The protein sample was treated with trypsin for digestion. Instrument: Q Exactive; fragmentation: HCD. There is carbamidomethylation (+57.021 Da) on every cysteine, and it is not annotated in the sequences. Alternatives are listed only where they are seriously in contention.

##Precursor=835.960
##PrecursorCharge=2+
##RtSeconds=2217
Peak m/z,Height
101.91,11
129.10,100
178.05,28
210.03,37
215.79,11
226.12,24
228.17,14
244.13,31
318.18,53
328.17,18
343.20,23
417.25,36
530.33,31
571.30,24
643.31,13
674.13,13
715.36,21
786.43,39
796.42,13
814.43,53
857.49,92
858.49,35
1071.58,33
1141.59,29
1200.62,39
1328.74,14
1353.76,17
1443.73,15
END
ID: VKDKEDVPMVLVGNK
Confidence in the match: 99%
Formula: C73H127N19O23S | Theoretical neutral mass: 1669.9073 Da | Intensity explained: 80% | Bonds covered: 10 of 14 | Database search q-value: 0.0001 | Precursor neutral mass: 1669.905 Da | Stretches of unproven order: P8-V10, G13-K15
What each peak is: 318.18 y3; 417.25 y4; 530.33 y5; 857.49 y8; 1071.58 y10; 1200.62 y11; 1328.74 y12; 1443.73 y13; 786.43 y14 2+; 228.17 b2; 343.20 b3; 715.36 b6; 814.43 b7; 1141.59 b10; 571.30 b10 2+; 1353.76 b12; 129.10 y1-H2O; 244.13 y2-NH3; 796.42 b7-H2O; 328.17 internal-VPM